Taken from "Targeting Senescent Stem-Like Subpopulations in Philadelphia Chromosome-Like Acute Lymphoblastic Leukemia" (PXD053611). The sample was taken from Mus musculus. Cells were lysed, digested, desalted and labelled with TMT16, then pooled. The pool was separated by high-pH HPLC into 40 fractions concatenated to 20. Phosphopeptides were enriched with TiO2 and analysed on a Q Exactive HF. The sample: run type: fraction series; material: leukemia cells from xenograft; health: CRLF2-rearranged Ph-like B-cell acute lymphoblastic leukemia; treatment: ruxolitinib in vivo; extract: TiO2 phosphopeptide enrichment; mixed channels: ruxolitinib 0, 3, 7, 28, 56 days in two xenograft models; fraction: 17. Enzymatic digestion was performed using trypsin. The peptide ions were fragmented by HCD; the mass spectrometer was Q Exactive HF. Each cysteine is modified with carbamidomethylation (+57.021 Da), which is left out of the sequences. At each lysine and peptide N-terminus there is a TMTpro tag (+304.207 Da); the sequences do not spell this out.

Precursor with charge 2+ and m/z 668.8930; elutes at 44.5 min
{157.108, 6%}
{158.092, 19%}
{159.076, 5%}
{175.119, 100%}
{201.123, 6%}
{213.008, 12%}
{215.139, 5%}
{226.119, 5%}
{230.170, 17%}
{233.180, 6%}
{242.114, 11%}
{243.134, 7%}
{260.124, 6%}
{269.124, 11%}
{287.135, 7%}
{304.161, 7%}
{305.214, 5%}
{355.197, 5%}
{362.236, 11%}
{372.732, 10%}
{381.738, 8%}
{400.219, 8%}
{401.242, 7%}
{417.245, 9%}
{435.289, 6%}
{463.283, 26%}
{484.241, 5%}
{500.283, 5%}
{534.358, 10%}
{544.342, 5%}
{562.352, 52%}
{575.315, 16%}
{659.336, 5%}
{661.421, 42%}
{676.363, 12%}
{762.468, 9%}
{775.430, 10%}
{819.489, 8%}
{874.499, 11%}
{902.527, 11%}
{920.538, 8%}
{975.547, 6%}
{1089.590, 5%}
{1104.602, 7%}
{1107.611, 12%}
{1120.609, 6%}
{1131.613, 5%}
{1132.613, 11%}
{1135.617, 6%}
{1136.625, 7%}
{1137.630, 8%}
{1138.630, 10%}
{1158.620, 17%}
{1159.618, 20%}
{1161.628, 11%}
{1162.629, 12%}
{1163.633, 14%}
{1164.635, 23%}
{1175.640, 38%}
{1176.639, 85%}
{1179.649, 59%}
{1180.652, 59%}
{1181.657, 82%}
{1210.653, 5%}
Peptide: GTVVTGTLER
Match probability: 99%
Runners-up: none close
Modifications: only the fixed ones
Molecular formula: C51[13C]7H102N14[15N]2O19
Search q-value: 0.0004
Organism: Mus musculus
Measured neutral mass: 1335.771 Da
Peak identities: 157.108 = y1-H2O, 158.092 = y1-NH3, 175.119 = y1, 242.114 = internal TGT-H2O, 260.124 = internal TGT, 287.135 = y2-NH3, 304.161 = y2, 305.214 = whole tag, 362.236 = b1, 400.219 = y3-NH3, 401.242 = internal TVVT, 417.245 = y3, 435.289 = a2, 463.283 = b2, 500.283 = y4-H2O, 534.358 = a3, 544.342 = b3-H2O, 562.352 = b3, 575.315 = y5, 659.336 = y6-NH3, 661.421 = b4, 676.363 = y6, 762.468 = b5, 775.430 = y7, 819.489 = b6, 874.499 = y8, 902.527 = b7-H2O, 920.538 = b7, 975.547 = y9